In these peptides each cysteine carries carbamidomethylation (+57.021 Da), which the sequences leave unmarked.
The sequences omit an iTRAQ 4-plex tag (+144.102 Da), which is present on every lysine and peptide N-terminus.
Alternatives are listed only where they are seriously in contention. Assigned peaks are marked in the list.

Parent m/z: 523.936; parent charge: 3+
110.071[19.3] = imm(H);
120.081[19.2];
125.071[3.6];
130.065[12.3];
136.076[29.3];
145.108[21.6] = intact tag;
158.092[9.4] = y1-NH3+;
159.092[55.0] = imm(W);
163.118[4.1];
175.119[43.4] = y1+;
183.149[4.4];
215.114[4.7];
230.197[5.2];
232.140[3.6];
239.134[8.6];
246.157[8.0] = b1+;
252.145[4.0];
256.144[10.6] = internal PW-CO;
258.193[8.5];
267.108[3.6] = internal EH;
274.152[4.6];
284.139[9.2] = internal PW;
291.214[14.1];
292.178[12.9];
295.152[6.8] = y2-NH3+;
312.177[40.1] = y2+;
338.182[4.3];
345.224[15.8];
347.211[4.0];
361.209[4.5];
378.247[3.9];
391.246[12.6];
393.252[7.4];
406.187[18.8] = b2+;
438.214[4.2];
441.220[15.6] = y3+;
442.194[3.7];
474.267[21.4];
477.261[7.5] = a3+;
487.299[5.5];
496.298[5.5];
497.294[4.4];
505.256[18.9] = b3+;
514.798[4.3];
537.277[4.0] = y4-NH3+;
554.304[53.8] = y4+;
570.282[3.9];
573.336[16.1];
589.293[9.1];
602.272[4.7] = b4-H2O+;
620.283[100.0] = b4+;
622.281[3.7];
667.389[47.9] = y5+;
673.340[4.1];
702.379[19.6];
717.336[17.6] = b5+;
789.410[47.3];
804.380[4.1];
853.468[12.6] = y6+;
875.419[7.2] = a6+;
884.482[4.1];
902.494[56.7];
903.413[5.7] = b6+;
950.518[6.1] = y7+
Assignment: TCVDPWLLEHR
Probability: 0.99
Calculated mass: 1568.7891 Da | Backbone bonds with an ion: 10 of 10 | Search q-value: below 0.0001 | From protein: E3 ubiquitin-protein ligase RNF128 (Rnf128, Q9D304) | Organism: Mus musculus | Order not shown by the fragments: none

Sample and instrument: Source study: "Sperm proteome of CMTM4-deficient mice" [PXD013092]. The sample was prepared from Mus musculus. Recorded for this sample: material: sperm; itraq mix: Cmtm4 knockout and wild type. Digestion: trypsin. The peptides were measured on Q Exactive.